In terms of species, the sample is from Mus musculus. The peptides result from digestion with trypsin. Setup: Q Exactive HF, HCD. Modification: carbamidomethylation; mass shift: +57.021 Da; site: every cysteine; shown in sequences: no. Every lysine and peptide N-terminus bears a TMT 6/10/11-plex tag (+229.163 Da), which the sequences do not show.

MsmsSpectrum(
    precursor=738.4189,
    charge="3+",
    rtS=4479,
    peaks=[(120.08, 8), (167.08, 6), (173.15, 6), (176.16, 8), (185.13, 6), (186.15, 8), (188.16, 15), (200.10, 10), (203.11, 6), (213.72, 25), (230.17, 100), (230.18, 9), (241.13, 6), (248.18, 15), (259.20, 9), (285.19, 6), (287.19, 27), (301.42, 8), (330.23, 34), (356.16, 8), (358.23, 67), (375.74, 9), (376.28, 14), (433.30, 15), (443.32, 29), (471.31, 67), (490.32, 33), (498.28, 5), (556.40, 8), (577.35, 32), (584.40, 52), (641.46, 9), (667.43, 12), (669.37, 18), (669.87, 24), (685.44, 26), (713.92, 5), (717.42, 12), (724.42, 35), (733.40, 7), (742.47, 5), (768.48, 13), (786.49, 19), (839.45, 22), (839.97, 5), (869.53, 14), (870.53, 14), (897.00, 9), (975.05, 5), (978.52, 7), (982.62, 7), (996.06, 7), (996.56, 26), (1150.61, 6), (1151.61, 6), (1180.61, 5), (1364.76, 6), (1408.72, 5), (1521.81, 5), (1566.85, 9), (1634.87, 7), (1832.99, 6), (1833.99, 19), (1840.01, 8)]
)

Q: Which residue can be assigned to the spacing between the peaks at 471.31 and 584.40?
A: Observed difference: 113.09. Matching residue: leucine or isoleucine (L/I). Residue mass: 113.08.

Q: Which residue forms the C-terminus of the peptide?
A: Lysine (K)

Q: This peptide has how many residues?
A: 17 residues long.

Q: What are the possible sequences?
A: GAILTTM(ox)LATRN(deam)FSGGK
Posterior probability: 99%

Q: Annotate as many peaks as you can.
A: F immonium at 120.08 | internal AI at 185.13 | cleaved tag at 230.17 | a(1) at 259.20 | b(1) at 287.19 | a(2) at 330.23 | b(2) at 358.23 | y(1) at 376.28 | y(2) at 433.30 | a(3) at 443.32 | b(3) at 471.31 | y(3) at 490.32 | y(7)++ at 498.28 | a(4) at 556.40 | y(4) at 577.35 | b(4) at 584.40 | b(5)-H2O at 667.43 | b(5) at 685.44 | y(5) at 724.42 | b(6)-H2O at 768.48 | b(6) at 786.49 | y(6) at 839.45 | b(7)-CH4SO at 869.53 | b(7)-CH4SO isotope at 870.53 | y(7)-NH3 at 978.52 | b(8)-CH4SO at 982.62 | y(9)-NH3 at 1150.61 | y(9)-NH3 isotope at 1151.61

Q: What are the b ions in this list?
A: b1, b2, b3, b4, b5 and b6.

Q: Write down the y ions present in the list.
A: y1, y2, y3, y4, y5, y6 and y7.

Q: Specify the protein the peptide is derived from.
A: Calcium/calmodulin-dependent protein kinase type II subunit alpha (Camk2a, P11798), residues 301 to 317.

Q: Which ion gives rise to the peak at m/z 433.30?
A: The identity of the m/z 433.30 peak is y(2): the last 2 residues (GK), charge 1+.